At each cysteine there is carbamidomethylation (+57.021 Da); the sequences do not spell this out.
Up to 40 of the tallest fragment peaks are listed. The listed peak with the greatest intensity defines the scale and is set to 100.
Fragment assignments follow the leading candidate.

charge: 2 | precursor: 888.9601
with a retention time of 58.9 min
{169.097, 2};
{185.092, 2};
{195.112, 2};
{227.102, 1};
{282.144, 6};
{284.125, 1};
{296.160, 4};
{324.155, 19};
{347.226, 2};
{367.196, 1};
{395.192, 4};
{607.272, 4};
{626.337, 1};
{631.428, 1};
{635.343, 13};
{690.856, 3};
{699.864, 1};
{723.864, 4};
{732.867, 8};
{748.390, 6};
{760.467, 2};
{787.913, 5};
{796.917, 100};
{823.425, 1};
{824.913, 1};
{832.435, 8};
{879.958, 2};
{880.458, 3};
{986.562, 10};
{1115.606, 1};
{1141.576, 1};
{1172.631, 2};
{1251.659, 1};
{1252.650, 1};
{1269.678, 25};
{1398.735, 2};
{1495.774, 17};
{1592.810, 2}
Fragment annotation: {"y3": 347.226, "y5": 631.428, "y6": 760.467, "y8": 986.562, "y9": 1115.606, "y10": 1172.631, "y11": 1269.678, "y11^2": 635.343, "y12^2": 699.864, "y13": 1495.774, "y13^2": 748.390, "y14^2": 796.917, "y15^2": 832.435, "b2": 185.092, "b3": 282.144, "y11-H2O": 1251.659, "y11-NH3": 1252.650, "y11-H2O^2": 626.337, "y12-H2O^2": 690.856, "y14-H2O^2": 787.913, "y15-H2O^2": 823.425, "p-H2O^2": 879.958, "internal-AP": 169.097, "internal-PP": 195.112, "internal-PE": 227.102, "internal-EPG": 284.125, "internal-PPE": 324.155, "internal-APPE": 395.192, "internal-PPEPGE": 607.272, "p-H2O^2 13C": 880.458}
Putative peptide: [Acetyl]-AAPPEPGEPEERKSLK - secure
Modifications: acetylation on the N-terminus | Calculated monoisotopic mass: 1775.9054 Da | Bond coverage: 11 of 15 | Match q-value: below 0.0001 | From protein: Cytochrome c oxidase assembly protein COX20, mitochondrial (COX20, Q5RI15) | Protein's organism: Homo sapiens | Precursor neutral mass: 1775.906 Da | Residues whose order the peaks leave open: P9-E10, R12-K13, S14-K16

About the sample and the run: Species listed for the study: Homo sapiens and Mus musculus. The proteins underwent trypsin digestion. The mass spectrometer was Q Exactive.